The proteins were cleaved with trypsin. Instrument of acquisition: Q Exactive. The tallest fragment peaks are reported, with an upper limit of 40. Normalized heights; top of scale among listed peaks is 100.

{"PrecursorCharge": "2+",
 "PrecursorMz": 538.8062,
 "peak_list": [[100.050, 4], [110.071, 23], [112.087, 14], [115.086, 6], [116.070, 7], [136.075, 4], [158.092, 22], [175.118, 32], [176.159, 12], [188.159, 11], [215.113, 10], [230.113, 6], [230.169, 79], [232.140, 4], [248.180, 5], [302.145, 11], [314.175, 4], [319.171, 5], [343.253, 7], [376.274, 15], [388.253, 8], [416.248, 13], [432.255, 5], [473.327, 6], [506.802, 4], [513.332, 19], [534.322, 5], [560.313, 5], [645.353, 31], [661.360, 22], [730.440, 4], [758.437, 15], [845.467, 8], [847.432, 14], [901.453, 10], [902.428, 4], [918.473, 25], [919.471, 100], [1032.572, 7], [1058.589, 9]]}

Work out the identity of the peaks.
y1: 175.118
y2: 232.140
y3: 319.171
y4: 432.255
y5: 560.313
y6: 661.360
b1: 416.248
b3: 645.353
b4: 758.437
b5: 845.467
y1-NH3: 158.092
y2-NH3: 215.113
y3-NH3: 302.145
a1: 388.253
a4: 730.440
imm(R-NH3): 112.087
intact tag: 230.169

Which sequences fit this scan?
(+229.16)-WTQLSGR
Probability: 99%

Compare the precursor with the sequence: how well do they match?
Computed m/z 538.8061, giving +0.1 ppm error.